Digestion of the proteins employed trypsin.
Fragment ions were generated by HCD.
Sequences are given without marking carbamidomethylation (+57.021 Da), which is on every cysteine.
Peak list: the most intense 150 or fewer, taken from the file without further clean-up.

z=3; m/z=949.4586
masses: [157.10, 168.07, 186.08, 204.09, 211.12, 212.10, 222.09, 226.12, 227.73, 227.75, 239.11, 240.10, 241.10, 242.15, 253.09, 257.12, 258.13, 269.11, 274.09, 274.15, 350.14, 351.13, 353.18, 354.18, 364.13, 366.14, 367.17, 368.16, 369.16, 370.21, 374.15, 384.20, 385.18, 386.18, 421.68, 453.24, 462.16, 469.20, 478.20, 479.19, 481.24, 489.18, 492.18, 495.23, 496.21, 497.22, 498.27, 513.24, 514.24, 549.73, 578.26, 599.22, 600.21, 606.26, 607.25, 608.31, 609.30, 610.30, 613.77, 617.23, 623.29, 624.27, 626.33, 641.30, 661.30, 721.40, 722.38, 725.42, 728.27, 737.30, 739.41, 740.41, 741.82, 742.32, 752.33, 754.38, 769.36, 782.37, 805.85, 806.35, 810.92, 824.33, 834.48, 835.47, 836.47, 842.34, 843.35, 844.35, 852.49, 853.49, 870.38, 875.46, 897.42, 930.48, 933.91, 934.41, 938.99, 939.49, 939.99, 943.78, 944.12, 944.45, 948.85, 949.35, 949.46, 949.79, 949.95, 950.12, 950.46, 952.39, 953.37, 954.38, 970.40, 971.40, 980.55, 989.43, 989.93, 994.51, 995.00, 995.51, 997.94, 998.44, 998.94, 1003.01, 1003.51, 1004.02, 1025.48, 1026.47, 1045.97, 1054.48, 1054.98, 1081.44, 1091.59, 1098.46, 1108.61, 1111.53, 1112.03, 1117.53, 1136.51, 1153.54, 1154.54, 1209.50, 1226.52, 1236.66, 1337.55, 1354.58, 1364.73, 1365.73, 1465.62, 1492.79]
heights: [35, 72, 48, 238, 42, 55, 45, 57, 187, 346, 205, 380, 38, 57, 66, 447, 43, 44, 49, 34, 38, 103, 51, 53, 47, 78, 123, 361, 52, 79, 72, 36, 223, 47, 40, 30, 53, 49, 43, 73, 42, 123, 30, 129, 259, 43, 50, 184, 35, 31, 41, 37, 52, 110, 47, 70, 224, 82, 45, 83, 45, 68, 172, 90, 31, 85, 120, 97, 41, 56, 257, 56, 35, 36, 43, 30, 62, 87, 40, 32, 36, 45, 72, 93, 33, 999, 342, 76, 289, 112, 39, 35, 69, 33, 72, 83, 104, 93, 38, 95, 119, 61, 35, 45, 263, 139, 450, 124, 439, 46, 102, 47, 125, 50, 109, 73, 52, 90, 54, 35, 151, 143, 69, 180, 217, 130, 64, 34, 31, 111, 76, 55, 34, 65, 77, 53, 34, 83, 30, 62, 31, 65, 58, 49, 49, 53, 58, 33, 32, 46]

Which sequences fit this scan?
QQQQLLIQQQQQQQQQPQQN[Deamidated]HMS
Match probability: 98%

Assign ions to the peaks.
int QP: 226.12
b2-H2O: 239.11
b2-NH3: 240.10
b2-NH3 13C: 241.10
int QL: 242.15
int N[Deamidated]H: 253.09
b2: 257.12
b2 13C: 258.13
int HM: 269.11
int QQP: 354.18
b3-H2O: 367.17
b3-NH3: 368.16
b3-NH3 13C: 369.16
int QQL: 370.21
y3: 374.15
b3: 385.18
b3 13C: 386.18
y7²⁺: 421.68
int PQQN[Deamidated]: 469.20
y4: 489.18
b4-H2O: 495.23
b4-NH3: 496.21
b4-NH3 13C: 497.22
int QQQL: 498.27
b4: 513.24
b4 13C: 514.24
y9²⁺: 549.73
y5-H2O: 599.22
y5-NH3: 600.21
int PQQN[Deamidated]H: 606.26
b5-H2O: 608.31
b5-NH3: 609.30
b5-NH3 13C: 610.30
y10²⁺: 613.77
y5: 617.23
b5: 626.33
b6-H2O: 721.40
b6-NH3: 722.38
y6-NH3: 728.27
int PQQN[Deamidated]HM: 737.30
b6: 739.41
b6 13C: 740.41
y12²⁺: 741.82
y12²⁺ 13C: 742.32
y13²⁺: 805.85
y13²⁺ 13C: 806.35
y7-H2O: 824.33
b7-H2O: 834.48
b7-NH3: 835.47
b7-NH3 13C: 836.47
y7: 842.34
y7 13C: 843.35
y7 13C2: 844.35
b7: 852.49
b7 13C: 853.49
y15²⁺: 933.91
y15²⁺ 13C: 934.41
precursor-NH3³⁺: 943.78
precursor-NH3³⁺ 13C: 944.12
precursor-NH3³⁺ 13C2: 944.45
precursor³⁺: 949.46
precursor³⁺ 13C: 949.79
precursor³⁺ 13C2: 950.12
y8-H2O: 952.39
y8-NH3: 953.37
y8-NH3 13C: 954.38
y8: 970.40
y8 13C: 971.40
b8: 980.55
y16-NH3²⁺: 989.43
y16-NH3²⁺ 13C: 989.93
y16²⁺: 997.94
y16²⁺ 13C: 998.44
y16²⁺ 13C2: 998.94
y17-NH3²⁺: 1045.97
y17²⁺: 1054.48
y17²⁺ 13C: 1054.98
y9-NH3: 1081.44
y9: 1098.46
b9: 1108.61
y10-NH3: 1209.50
y10: 1226.52
b10: 1236.66
y11-NH3: 1337.55
y11: 1354.58
b11: 1364.73
b11 13C: 1365.73
y12-NH3: 1465.62
b12: 1492.79

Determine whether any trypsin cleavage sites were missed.
Zero missed sites.

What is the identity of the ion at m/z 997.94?
For m/z 997.94, the assignment is y16²⁺: the last 16 residues (QQQQQQQQQPQQNHMS), charge 2+.